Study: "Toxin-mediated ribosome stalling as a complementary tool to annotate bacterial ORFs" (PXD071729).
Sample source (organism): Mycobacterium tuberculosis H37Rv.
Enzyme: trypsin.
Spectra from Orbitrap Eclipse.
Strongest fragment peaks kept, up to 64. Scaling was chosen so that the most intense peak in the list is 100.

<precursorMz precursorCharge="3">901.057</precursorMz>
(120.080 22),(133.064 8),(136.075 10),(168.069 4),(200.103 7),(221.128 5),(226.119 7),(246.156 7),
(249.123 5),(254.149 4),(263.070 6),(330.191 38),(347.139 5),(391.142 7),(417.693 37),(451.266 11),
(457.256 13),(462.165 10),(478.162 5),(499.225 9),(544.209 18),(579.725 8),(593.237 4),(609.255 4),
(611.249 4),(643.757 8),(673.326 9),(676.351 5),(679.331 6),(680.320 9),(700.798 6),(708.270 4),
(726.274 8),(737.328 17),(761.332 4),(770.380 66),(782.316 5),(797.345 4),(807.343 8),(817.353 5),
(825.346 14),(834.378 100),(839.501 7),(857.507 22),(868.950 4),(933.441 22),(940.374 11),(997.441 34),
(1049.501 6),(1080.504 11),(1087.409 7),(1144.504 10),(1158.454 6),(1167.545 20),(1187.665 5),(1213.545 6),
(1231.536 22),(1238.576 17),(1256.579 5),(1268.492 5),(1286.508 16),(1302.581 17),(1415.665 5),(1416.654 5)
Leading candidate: FTC[Carbamidomethyl]TTDVDM[Oxidation]AQIASFYPGAM[Oxidation]SEAR
Confidence: secure, 99%
Mods: carbamidomethylation on C3, oxidation on M9 and oxidation on M20
Calculated mass: 2700.1506 Da
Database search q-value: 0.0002
From protein: Adenosine kinase (adoK, P9WID5)
Residues: 102-125
Measured neutral mass: 2700.149 Da
Order not shown by the fragments: F1-T2, C3-T5, G18-E22, A23-R24
Fragment annotation: 120.080 = imm. F | 136.075 = imm. Y | 200.103 = internal AQ | 221.128 = a2 | 226.119 = internal PGA | 246.156 = y2 | 249.123 = b2 | 263.070 = internal DM[Oxidation] | 347.139 = internal M[Oxidation]AQ | 391.142 = b3-H2O | 417.693 = y8^2 | 462.165 = internal DM[Oxidation]AQ | 478.162 = internal C[Carbamidomethyl]TTD | 499.225 = y9^2 | 593.237 = b5-H2O | 611.249 = b5 | 673.326 = y7-CH4SO | 708.270 = b6-H2O | 726.274 = b6 | 737.328 = y7 | 770.380 = y8-CH4SO | 797.345 = a7 | 807.343 = b7-H2O | 817.353 = y8-NH3 | 825.346 = b7 | 834.378 = y8 | 933.441 = y9-CH4SO | 940.374 = b8 | 997.441 = y9 | 1087.409 = b9 | 1144.504 = y10 | 1158.454 = b10 | 1167.545 = y11-CH4SO | 1213.545 = y11-H2O | 1231.536 = y11 | 1238.576 = y12-CH4SO | 1268.492 = b11-H2O | 1286.508 = b11 | 1302.581 = y12 | 1415.665 = y13